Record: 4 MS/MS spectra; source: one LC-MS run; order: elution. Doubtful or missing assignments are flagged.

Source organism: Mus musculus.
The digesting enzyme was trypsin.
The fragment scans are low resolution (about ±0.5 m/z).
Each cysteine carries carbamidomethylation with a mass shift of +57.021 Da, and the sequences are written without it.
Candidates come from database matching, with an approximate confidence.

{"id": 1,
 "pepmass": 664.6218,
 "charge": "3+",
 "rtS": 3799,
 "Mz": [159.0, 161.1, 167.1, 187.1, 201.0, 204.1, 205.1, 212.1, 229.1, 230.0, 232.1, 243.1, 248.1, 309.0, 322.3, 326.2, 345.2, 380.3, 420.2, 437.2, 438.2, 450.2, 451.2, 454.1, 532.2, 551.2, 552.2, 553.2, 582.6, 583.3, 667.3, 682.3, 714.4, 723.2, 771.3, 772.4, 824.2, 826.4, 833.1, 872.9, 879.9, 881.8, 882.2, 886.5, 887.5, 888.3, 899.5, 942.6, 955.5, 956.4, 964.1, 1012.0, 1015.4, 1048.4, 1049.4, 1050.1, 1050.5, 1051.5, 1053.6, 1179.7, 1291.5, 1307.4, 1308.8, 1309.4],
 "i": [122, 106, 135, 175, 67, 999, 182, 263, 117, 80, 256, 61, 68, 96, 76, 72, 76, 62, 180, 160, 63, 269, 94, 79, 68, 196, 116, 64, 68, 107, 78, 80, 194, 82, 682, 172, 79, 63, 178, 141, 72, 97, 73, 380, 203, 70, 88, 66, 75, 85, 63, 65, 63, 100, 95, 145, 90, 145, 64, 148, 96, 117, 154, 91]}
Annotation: none made
Peptide matches: unassigned

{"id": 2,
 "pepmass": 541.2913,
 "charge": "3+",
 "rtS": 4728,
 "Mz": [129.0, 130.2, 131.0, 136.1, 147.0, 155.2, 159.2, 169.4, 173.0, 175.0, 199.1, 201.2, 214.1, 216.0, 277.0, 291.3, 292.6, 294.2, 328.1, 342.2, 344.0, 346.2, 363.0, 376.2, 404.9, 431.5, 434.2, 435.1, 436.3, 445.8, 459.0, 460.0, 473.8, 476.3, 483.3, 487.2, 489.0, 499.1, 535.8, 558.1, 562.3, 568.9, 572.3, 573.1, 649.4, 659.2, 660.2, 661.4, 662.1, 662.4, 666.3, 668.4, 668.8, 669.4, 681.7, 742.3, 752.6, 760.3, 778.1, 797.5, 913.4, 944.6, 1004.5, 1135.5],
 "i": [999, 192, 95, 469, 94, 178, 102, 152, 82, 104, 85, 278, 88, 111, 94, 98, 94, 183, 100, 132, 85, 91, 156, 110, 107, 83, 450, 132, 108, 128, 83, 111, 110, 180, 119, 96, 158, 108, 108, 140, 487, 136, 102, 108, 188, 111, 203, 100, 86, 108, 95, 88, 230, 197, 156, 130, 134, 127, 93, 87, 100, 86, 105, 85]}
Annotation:
ion	m/z
y1	175.0
y3	363.0
y4	434.2
y5	562.3
y7	760.3
y9	1004.5
y10	1135.5
y12^2+	668.4
b2	159.2
b5	487.2
b8^2+	431.5
y4 13C	435.1
Peptide matches:
  GTKSLMDEVVKATSR	high
Modified residues: none
Chemical formula: C67H120N20O24S
Backbone bonds with an ion: 9 of 14
Source protein: Phosphoglycerate kinase 1 (Pgk1, P09411)
Order not fixed by the main ion series: G1-T2, S4-L5, D7-E8, T13-S14

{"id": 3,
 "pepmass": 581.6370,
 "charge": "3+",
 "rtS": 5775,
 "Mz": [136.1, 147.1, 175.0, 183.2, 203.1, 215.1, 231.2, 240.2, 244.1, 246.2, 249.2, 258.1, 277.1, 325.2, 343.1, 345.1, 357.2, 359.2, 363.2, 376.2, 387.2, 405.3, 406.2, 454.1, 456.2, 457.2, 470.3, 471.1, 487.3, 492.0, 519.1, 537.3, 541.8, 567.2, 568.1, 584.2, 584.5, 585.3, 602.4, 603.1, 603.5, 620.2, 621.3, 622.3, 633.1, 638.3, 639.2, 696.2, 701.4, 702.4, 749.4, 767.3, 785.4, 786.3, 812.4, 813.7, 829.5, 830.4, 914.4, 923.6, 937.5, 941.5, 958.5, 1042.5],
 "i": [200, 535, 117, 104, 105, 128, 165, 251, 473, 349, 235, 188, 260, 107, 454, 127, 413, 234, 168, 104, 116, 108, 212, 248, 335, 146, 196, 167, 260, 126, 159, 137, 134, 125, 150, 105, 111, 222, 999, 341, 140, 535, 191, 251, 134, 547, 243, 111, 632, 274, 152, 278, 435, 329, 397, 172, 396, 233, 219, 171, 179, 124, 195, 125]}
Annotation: none made
Peptide matches: unknown

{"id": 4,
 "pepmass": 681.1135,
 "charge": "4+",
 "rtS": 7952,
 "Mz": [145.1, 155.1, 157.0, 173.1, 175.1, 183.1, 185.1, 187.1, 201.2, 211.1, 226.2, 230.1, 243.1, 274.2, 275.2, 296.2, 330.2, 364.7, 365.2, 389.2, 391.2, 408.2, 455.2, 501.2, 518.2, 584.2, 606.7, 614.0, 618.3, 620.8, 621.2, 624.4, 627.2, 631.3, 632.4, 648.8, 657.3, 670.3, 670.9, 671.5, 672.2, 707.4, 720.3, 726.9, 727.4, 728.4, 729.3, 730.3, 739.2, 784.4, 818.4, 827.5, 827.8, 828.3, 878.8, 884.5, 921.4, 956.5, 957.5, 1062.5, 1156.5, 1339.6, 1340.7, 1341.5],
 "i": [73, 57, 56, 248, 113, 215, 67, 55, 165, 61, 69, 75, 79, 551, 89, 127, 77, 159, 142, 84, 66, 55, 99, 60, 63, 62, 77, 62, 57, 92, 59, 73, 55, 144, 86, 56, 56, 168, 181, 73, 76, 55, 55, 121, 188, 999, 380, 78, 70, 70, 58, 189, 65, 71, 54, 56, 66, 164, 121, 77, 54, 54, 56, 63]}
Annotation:
ion	m/z
y1	175.1
y2	274.2
y3	389.2
y4	518.2
y5	631.3
y6	728.4
y6^2+	364.7
y7	827.5
y8	956.5
y10	1156.5
b3	391.2
b11^2+	620.8
b12	1339.6
b12^2+	670.3
b13^2+	726.9
y1-18	157.0
b2-18	226.2
y6 13C	729.3
y8 13C	957.5
b12 13C	1340.7
Peptide matches:
  KDFKLSSGDDFVLLSLEVPLEDVR	high
Modified residues: none
Chemical formula: C123H197N29O40
Backbone bonds with an ion: 13 of 23
Order not fixed by the main ion series: K1-F3, K4-F11, S15-L16